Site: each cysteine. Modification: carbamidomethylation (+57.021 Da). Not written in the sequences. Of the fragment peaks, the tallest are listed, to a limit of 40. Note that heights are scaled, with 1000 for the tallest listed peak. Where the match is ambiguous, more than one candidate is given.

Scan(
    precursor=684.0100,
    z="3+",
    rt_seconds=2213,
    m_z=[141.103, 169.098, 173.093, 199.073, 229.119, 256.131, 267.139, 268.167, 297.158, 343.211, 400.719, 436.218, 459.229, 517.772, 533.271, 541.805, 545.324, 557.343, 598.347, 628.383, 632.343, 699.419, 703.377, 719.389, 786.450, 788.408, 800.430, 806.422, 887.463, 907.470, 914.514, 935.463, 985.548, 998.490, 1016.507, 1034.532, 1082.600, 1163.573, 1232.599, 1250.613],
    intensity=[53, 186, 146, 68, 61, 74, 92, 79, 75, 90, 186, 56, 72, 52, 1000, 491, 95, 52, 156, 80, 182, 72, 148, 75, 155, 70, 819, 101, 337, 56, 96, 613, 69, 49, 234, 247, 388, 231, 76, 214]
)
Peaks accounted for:
* 533.27 = y5
* 800.43 = y8
* 935.46 = b8
* 887.46 = y9
* 1034.53 = b9
* 1016.51 = y10
* 1163.57 = b10
* 1250.61 = b11
* 169.10 = int PA
* 400.72 = y8^2+
* 703.38 = y7
* 806.42 = b7
* 545.32 = b4
* 267.14 = y5^2+
* 268.17 = int PAV
* 1232.60 = b11-18
* 719.39 = b6
* 256.13 = int SPA
* 459.23 = b8-18^2+
* 788.41 = b7-18
* 229.12 = int EV
* 907.47 = a8
* 436.22 = y4
* 141.10 = int PA-28
* 517.77 = b9^2+
* 998.49 = y10-18
Shortlist:
- RFLQSSSEVESPAVPSSSR (90%)
Elemental formula: C86H140N26O32 | Monoisotopic mass: 2049.0127 Da | Error: -2.2 ppm | Residues whose order the peaks leave open: R1-Q4, A13-V14, S16-R19

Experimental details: The sample was prepared from Homo sapiens. Enzyme: trypsin. Fragment ions were generated by HCD.